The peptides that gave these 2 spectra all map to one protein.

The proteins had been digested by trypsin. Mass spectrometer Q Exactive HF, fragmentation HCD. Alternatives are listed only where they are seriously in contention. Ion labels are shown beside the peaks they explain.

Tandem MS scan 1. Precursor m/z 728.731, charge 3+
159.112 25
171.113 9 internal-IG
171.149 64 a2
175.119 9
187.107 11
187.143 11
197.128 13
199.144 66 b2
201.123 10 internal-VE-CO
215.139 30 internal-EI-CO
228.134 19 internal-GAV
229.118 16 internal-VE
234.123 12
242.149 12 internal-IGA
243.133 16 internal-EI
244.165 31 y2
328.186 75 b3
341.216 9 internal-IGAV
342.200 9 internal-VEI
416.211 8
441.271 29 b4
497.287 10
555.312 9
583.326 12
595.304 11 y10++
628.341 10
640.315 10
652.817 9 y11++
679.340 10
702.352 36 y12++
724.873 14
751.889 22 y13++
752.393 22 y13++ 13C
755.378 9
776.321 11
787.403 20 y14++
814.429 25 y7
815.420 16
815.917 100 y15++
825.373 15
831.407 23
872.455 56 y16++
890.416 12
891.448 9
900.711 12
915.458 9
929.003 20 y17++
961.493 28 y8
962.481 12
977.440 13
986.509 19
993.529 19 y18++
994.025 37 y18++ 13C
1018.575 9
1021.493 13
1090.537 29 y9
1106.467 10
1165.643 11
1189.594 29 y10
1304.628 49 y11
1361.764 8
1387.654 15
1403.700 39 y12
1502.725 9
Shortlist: {"VVEIIGAVVDVEFPRGEMPK": "99%"}

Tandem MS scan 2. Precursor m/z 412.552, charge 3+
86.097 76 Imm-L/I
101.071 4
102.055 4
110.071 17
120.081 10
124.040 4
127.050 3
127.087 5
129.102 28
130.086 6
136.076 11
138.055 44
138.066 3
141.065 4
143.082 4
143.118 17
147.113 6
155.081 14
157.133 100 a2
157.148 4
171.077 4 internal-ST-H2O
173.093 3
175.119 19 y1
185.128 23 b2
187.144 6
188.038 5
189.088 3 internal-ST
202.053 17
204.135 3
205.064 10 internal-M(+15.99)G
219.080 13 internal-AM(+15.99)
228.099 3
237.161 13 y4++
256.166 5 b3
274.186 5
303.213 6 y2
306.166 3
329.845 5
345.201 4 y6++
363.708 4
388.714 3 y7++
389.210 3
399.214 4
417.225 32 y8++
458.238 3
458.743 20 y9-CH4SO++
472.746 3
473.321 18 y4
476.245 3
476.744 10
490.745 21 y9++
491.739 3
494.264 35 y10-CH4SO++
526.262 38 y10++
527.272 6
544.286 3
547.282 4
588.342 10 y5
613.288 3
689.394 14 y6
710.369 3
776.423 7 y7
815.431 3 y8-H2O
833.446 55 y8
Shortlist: {"AIAM(+15.99)GSTDGLKR": "99%"}

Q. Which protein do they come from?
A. ATP synthase subunit beta (atpD, A0A9E4T4J2, Candidatus Thiodiazotropha).

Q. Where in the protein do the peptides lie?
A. VVEIIGAVVDVEFPRGEMPK (6-25), AIAMGSTDGLKR (52-63).

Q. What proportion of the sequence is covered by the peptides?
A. A total of 32 of 458 residues (7%).